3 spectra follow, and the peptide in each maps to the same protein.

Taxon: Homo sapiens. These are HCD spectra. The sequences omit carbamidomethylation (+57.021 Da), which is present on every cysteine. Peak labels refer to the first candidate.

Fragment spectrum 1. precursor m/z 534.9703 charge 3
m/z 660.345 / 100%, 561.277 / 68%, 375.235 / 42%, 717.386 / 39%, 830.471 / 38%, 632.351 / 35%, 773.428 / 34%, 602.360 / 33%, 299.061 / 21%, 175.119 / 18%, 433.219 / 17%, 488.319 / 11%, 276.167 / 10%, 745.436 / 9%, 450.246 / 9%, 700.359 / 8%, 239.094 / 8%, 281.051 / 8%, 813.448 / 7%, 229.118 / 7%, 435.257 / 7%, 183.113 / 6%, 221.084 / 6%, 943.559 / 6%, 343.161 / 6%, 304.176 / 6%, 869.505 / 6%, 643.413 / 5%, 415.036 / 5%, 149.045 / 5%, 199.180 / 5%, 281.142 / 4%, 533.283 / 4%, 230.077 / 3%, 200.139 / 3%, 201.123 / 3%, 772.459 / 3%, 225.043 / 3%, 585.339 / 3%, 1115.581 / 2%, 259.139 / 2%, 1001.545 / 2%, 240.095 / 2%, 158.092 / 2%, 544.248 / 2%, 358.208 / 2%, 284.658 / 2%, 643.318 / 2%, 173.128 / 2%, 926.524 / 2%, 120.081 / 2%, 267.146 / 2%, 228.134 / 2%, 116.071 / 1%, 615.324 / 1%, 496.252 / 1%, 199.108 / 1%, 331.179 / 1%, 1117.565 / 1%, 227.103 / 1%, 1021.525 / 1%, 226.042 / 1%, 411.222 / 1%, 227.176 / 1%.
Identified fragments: 175.119 y1; 276.167 y2; 375.235 y3; 488.319 y4; 602.360 y5; 717.386 y6; 830.471 y7; 943.559 y8; 304.176 b2; 433.219 b3; 561.277 b4; 281.142 b4++; 660.345 b5; 773.428 b6; 1001.545 b8; 1115.581 b9; 158.092 y1-NH3; 259.139 y2-NH3; 358.208 y3-NH3; 585.339 y5-NH3; 700.359 y6-NH3; 813.448 y7-NH3; 926.524 y8-NH3; 544.248 b4-NH3; 643.318 b5-NH3; 533.283 a4; 632.351 a5; 745.436 a6; 173.128 int VT-CO; 183.113 int VT-H2O; 199.180 int IL-CO; 200.139 int QV-CO; 201.123 int VT; 227.176 int IL; 228.134 int QV; 229.118 int LD; 230.077 int DN; 343.161 int LDN; 120.081 imm(F)
Putative IDs: {"RFEQVILDNIVTR": "almost certain"}

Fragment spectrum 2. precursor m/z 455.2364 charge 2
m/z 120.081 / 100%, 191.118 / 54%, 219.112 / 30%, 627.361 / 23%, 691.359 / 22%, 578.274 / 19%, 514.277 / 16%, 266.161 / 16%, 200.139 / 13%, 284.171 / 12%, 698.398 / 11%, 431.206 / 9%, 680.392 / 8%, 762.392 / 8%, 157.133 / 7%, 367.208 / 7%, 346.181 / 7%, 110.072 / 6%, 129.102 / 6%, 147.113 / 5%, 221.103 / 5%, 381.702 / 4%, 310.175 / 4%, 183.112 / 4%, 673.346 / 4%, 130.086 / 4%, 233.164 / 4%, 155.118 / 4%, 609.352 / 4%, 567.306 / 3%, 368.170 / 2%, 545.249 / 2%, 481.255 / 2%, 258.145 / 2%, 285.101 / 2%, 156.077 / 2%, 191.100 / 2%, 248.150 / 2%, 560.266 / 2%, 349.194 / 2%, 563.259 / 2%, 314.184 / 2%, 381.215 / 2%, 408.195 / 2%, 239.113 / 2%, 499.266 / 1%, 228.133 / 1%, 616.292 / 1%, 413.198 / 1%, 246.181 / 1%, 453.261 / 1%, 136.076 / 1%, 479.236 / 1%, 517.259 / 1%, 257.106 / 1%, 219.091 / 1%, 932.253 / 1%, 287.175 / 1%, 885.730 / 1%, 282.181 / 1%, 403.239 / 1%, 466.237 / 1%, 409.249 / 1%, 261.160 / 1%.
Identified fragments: 147.113 y1; 284.171 y2; 431.206 y3; 578.274 y4; 691.359 y5; 346.181 y5++; 762.392 y6; 381.702 y6++; 219.112 b2; 129.102 y1-H2O; 130.086 y1-NH3; 266.161 y2-H2O; 367.208 y3-CH4SO; 413.198 y3-H2O; 514.277 y4-CH4SO; 560.266 y4-H2O; 627.361 y5-CH4SO; 698.398 y6-CH4SO; 314.184 b3-H2O; 191.118 a2; 233.164 int LF-CO; 257.106 int M(+15.99)H-CO; 261.160 int LF; 285.101 int M(+15.99)H; 408.195 int LFM(+15.99); 545.249 int LFM(+15.99)H; 110.072 imm(H); 120.081 imm(F)
Putative IDs: {"FALFM(+15.99)HK": "almost certain"}

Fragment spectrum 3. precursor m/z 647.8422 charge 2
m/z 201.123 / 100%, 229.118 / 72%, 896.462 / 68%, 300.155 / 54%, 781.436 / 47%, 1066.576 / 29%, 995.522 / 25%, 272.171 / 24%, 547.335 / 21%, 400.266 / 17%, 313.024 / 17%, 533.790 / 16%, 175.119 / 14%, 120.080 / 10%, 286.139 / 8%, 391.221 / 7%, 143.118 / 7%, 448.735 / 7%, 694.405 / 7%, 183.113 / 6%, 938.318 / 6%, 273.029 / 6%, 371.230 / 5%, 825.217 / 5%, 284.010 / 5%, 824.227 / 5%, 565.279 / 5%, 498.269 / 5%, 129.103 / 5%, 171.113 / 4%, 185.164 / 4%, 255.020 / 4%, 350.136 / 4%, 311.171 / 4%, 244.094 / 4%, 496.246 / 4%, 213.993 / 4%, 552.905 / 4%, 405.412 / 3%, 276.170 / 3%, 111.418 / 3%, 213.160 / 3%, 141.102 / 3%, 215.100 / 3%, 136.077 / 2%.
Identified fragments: 175.119 y1; 272.171 y2; 400.266 y3; 547.335 y4; 694.405 y5; 781.436 y6; 391.221 y6++; 896.462 y7; 448.735 y7++; 995.522 y8; 498.269 y8++; 1066.576 y9; 533.790 y9++; 229.118 b2; 300.155 b3; 201.123 a2; 143.118 int AV-CO; 171.113 int AV; 276.170 int FK; 286.139 int AVD; 350.136 int DSF; 120.080 imm(F)
Putative IDs: {"DIAVDSFFKPR": "almost certain"}

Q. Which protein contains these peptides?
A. Uridine phosphorylase 2 (UPP2, O95045).

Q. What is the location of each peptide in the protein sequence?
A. FALFMHK (74-80), DIAVDSFFKPR (162-172), RFEQVILDNIVTR (172-184).

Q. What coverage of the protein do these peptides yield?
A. 30 of 317 residues, which is 9%.